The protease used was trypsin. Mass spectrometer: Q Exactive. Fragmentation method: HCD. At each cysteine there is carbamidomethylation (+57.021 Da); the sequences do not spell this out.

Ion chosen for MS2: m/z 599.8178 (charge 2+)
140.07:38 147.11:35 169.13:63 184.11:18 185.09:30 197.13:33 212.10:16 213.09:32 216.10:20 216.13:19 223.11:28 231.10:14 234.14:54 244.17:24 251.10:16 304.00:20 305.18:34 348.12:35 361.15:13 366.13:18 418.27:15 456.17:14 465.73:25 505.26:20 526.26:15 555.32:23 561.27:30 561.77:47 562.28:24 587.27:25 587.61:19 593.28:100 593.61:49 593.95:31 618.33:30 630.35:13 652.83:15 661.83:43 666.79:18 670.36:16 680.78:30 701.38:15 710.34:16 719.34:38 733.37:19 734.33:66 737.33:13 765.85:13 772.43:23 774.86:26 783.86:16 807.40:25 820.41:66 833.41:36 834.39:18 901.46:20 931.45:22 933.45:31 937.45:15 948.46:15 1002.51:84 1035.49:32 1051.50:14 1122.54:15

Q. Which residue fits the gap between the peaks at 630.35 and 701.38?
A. Observed difference: 71.03. Matching residue: alanine (A). Residue mass: 71.04.

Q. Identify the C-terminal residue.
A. K = lysine.

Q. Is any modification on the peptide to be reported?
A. Nope.

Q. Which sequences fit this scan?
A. PVTEAASTPTPK, probability 0.99

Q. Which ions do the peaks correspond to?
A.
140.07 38 unknown
147.11 35 y(1)
169.13 63 a(2)
184.11 18 unknown
185.09 30 unknown
197.13 33 b(2)
212.10 16 unknown
213.09 32 unknown
216.10 20 unknown
216.13 19 unknown
223.11 28 unknown
231.10 14 unknown
234.14 54 unknown
244.17 24 y(2)
251.10 16 unknown
304.00 20 unknown
305.18 34 unknown
348.12 35 unknown
361.15 13 unknown
366.13 18 unknown
418.27 15 unknown
456.17 14 unknown
465.73 25 unknown
505.26 20 unknown
526.26 15 unknown
555.32 23 unknown
561.27 30 unknown
561.77 47 unknown
562.28 24 unknown
587.27 25 unknown
587.61 19 unknown
593.28 100 unknown
593.61 49 unknown
593.95 31 unknown
618.33 30 unknown
630.35 13 y(6)
652.83 15 unknown
661.83 43 unknown
666.79 18 unknown
670.36 16 unknown
680.78 30 unknown
701.38 15 y(7)
710.34 16 unknown
719.34 38 unknown
733.37 19 unknown
734.33 66 unknown
737.33 13 unknown
765.85 13 unknown
772.43 23 unknown
774.86 26 unknown
783.86 16 unknown
807.40 25 unknown
820.41 66 unknown
833.41 36 unknown
834.39 18 unknown
901.46 20 y(9)
931.45 22 unknown
933.45 31 unknown
937.45 15 unknown
948.46 15 unknown
1002.51 84 y(10)
1035.49 32 unknown
1051.50 14 unknown
1122.54 15 unknown